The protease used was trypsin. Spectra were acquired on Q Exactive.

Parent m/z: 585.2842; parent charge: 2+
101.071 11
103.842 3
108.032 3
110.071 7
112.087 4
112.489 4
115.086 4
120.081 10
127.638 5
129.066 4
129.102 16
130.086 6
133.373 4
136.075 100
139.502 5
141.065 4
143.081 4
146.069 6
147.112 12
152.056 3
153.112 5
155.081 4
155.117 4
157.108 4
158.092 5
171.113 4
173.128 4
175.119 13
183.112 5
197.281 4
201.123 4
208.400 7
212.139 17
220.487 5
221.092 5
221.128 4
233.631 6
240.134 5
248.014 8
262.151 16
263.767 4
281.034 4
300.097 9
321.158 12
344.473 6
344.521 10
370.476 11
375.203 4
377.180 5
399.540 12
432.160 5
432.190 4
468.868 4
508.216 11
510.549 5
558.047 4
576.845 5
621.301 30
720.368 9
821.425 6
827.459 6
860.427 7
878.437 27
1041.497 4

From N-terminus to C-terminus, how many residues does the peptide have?
Number of residues: 11.

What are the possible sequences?
GAYGTVIMDSR [very high]

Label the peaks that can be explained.
a2 = 101.071, imm R-NH3 = 112.087, b2 = 129.066, imm Y = 136.075, y1-H2O = 157.108, y1-NH3 = 158.092, TV-CO internal = 173.128, y1 = 175.119, TV-H2O internal = 183.112, TV internal = 201.123, YG internal = 221.092, y2 = 262.151, y3 = 377.180, b5-H2O = 432.190, y4 = 508.216, y5 = 621.301, y6 = 720.368, y7 = 821.425, y8-H2O = 860.427, y8 = 878.437, y9 = 1041.497

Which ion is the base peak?
Ion: imm Y. m/z: 136.075. Corresponds to the immonium ion of tyrosine.

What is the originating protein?
Glutamine--fructose-6-phosphate aminotransferase [isomerizing] (glmS, Q8XEG2, Escherichia coli), residues 155 to 165.